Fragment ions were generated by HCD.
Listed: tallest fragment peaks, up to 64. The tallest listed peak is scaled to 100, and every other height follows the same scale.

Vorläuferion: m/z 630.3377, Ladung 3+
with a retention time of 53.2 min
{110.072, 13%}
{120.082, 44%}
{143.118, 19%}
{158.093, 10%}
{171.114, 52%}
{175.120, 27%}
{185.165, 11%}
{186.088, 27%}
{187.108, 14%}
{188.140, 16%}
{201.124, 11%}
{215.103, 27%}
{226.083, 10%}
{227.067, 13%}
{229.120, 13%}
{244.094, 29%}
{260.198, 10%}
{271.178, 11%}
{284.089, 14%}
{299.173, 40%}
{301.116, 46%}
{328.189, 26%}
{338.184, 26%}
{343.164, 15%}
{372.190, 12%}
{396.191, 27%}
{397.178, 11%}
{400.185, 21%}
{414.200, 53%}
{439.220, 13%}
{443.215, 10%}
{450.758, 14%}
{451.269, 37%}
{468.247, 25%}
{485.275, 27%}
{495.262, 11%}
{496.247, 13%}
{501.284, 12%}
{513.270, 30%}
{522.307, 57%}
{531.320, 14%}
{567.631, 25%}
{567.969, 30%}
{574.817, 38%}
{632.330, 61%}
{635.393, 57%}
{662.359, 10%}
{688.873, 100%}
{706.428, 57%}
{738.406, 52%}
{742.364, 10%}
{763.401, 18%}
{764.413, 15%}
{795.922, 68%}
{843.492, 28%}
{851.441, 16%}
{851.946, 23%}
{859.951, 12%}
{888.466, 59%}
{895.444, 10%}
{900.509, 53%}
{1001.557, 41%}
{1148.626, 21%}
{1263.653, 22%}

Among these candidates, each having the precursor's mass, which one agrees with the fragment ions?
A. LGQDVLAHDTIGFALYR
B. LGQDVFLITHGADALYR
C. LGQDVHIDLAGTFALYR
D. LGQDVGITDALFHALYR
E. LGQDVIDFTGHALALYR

Candidate E: LGQDVIDFTGHALALYR. Count the b and y ions that match: 15 for A, 13 for B, 14 for C, 13 for D and 24 for E.

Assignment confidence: very high
Fragment annotation:
mz,ion
175.120,y1 +R
338.184,y2 +Y
451.269,y3 +L
522.307,y4 +A
635.393,y5 +L
706.428,y6 +A
843.492,y7 +H
900.509,y8 +G
450.758,y8++
1001.557,y9 +T
501.284,y9++
1148.626,y10 +F
574.817,y10++
1263.653,y11 +D
632.330,y11++
688.873,y12++ +I
738.406,y13++ +V
795.922,y14++ +D
859.951,y15++ +Q
888.466,y16++ +G
171.114,b2 +LG
299.173,b3 +Q
414.200,b4 +D
513.270,b5 +V
158.093,y1-NH3
851.441,y15-NH3++
396.191,b4-H2O
397.178,b4-NH3
495.262,b5-H2O
496.247,b5-NH3
143.118,a2
271.178,a3
485.275,a5
186.088,internal-GQ
187.108,internal-DV-CO
201.124,internal-ID-CO
215.103,internal-DV
229.120,internal-ID
244.094,internal-QD
301.116,internal-GQD
328.189,internal-DVI
343.164,internal-QDV
400.185,internal-GQDV
443.215,internal-DVID
110.072,imm. H
120.082,imm. F
851.946,y15-NH3++ isotope